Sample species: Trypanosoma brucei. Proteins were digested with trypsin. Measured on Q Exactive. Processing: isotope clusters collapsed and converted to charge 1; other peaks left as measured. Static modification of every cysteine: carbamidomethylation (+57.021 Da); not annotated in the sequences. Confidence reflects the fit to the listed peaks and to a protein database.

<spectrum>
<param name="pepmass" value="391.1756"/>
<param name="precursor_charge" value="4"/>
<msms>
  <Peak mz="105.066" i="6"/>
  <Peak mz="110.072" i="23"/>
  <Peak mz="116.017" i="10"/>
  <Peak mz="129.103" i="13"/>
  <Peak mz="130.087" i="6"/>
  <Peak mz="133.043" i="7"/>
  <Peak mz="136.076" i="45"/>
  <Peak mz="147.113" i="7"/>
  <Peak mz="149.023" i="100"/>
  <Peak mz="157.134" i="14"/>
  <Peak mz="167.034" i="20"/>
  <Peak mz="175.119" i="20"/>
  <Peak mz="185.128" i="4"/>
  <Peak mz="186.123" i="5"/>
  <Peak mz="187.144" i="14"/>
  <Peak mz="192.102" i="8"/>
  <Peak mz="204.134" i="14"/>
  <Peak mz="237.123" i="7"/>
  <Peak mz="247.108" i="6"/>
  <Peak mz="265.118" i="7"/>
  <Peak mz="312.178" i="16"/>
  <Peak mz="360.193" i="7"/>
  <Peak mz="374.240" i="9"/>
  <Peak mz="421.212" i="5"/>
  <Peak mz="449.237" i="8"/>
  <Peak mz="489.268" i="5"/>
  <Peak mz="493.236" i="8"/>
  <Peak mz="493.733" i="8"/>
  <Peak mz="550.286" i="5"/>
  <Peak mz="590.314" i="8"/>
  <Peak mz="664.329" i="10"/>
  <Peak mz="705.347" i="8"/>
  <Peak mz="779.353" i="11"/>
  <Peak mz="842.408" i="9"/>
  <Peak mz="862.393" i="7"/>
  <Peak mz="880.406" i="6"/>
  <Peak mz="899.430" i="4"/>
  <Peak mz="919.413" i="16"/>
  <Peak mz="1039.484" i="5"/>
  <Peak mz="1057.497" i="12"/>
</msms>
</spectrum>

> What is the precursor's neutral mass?
1560.673 Da, found by subtracting 1.00728 from the m/z and multiplying the difference by 4.

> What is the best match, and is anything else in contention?
YTISCGTDNTHHR
Assignment confidence: 99%

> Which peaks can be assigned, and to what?
ion	m/z
Imm-Y	136.076
Imm-H	110.072
y1	175.119
y8-H2O	919.413
y2	312.178
y6	779.353
y5	664.329
y3	449.237
Imm-C(cam)	133.043
y7-H2O	862.393
a2	237.123
b2	265.118
b3-H2O	360.193
y7	880.406
b2-H2O	247.108
y4	550.286